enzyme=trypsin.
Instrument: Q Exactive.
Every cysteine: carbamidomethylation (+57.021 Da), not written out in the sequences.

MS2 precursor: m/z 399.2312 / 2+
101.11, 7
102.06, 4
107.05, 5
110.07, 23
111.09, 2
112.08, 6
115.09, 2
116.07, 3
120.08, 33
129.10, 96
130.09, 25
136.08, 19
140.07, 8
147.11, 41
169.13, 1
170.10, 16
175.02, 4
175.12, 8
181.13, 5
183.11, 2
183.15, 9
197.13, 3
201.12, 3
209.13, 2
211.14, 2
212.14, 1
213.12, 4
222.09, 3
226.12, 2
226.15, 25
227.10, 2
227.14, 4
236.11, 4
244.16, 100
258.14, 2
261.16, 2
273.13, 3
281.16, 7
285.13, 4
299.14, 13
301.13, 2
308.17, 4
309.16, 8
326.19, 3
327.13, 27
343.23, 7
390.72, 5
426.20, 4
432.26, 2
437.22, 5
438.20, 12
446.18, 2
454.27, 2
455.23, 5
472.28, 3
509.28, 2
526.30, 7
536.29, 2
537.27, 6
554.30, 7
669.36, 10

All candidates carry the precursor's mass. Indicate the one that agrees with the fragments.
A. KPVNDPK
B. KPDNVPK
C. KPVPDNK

B fits best.

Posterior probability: 90%
Marked peaks: y1 (147.11); y2 (244.16); y3 (343.23); y6 (669.36); b2 (226.15); b4 (455.23); b5 (554.30); y1-H2O (129.10); y1-NH3 (130.09); y2-NH3 (227.14); b2-NH3 (209.13); b4-H2O (437.22); b4-NH3 (438.20); b5-H2O (536.29); b5-NH3 (537.27); a1 (101.11); prec-NH3 2+ (390.72); internal VP-CO (169.13); internal VP (197.13)